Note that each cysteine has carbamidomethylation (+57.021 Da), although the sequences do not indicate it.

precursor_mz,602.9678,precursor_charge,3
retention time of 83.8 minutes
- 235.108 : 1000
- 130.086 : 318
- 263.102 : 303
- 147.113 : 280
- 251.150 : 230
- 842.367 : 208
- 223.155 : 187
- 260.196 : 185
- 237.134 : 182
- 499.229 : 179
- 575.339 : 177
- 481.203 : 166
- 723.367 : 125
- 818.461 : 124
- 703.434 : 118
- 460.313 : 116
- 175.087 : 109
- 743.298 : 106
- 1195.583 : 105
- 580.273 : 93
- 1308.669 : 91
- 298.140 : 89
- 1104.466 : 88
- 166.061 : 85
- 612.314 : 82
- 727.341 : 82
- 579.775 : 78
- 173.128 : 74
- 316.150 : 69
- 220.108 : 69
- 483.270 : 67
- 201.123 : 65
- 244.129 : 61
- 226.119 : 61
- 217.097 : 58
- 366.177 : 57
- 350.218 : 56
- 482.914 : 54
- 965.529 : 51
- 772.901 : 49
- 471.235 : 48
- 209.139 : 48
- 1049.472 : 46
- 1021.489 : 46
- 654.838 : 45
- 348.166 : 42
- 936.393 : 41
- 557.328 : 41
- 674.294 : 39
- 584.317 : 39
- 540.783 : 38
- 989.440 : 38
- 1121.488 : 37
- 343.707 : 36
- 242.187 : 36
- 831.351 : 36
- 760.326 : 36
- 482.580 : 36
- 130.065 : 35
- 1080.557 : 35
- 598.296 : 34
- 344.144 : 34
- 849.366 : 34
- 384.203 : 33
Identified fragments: 147.113 = y1 +K, 260.196 = y2 +L, 460.313 = y4 +SL, 575.339 = y5 +D, 703.434 = y6 +K, 818.461 = y7 +D, 965.529 = y8 +F, 483.270 = y8++, 1080.557 = y9 +D, 540.783 = y9++, 1195.583 = y10 +D, 598.296 = y10++, 1308.669 = y11 +L, 654.838 = y11++, 723.367 = y12++ +H, 482.580 = y12+++, 772.901 = y13++ +V, 263.102 = b2 +DF, 499.229 = b4 +VH, 612.314 = b5 +L, 727.341 = b6 +D, 842.367 = b7 +D, 989.440 = b8 +F, 1104.466 = b9 +D, 674.294 = b11++ +KD, 130.086 = y1-NH3, 242.187 = y2-H2O, 557.328 = y5-H2O, 343.707 = y6-NH3++, 235.108 = a2, 471.235 = a4, 584.317 = a5, 173.128 = internal SL-CO, 201.123 = internal SL, 209.139 = internal VH-CO, 223.155 = internal HL-CO, 237.134 = internal VH, 244.129 = internal DK, 251.150 = internal HL, 298.140 = internal DSL-H2O, 316.150 = internal DSL, 344.144 = internal LDD, 350.218 = internal VHL, 366.177 = internal HLD, 384.203 = internal FVH, 481.203 = internal HLDD, 482.914 = y12+++ isotope
Likeliest peptide: DFVHLDDFDKDSLLK
Assignment confidence: very strong
Close rivals: none in contention
Modified residues: none
Theoretical neutral mass: 1805.8836 Da
Intensity explained: 85%
Bonds covered: 12 of 14
Protein: ornithine carbamoyltransferase (KK1_019205, A0A151TC45)
Location: 57-71
Protein's organism: Cajanus cajan
Measured neutral mass: 1805.882 Da
Order not shown by the fragments: D1-F2, S12-L13

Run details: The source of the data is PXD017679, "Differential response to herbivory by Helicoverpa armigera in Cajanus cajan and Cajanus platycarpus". Source organism: Cajanus cajan. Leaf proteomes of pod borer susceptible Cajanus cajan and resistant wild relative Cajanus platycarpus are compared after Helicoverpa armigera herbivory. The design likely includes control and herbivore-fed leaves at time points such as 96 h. Sample details: material: leaf. Proteins were cut into peptides with trypsin. The spectra were recorded on Q Exactive HF.